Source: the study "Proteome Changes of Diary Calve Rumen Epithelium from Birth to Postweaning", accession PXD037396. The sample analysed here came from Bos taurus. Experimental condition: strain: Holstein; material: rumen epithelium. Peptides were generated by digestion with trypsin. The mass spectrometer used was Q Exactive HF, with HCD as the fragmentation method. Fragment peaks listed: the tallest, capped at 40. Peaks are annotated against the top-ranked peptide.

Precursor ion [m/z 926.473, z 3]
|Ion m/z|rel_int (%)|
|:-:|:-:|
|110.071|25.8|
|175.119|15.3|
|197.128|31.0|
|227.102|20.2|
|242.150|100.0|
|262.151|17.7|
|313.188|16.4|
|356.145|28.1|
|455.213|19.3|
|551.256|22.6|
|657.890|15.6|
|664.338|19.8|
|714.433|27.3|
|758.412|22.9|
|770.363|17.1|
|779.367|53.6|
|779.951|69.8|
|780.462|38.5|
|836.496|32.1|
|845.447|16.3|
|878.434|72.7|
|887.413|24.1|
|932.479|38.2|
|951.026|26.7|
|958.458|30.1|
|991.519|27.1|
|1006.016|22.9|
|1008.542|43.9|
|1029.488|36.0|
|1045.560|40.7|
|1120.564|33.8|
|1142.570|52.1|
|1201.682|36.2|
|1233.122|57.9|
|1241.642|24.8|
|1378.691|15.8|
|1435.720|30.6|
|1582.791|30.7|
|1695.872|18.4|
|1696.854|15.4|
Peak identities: 175.119 is y1; 887.413 is y8; 958.458 is y9; 1029.488 is y10; 1142.570 is y11; 1241.642 is y12; 1378.691 is y13; 1435.720 is y14; 1582.791 is y15; 1695.872 is y16; 1006.016 is y19(2+); 1233.122 is y23(2+); 242.150 is b3; 313.188 is b4; 356.145 is PEE internal; 455.213 is PEEV internal; 110.071 is imm(H)
Possible identities:
* AAVAPEEVSEVIFGHVLAAGC(cam)GQNPVR (prob. 99%)
Modifications: carbamidomethylation on C21; Formula: C121H193N35O38S; Matched intensity: 43%; Backbone bonds with an ion: 13 of 26; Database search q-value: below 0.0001; Organism: Bos taurus; Observed mass: 2776.397 Da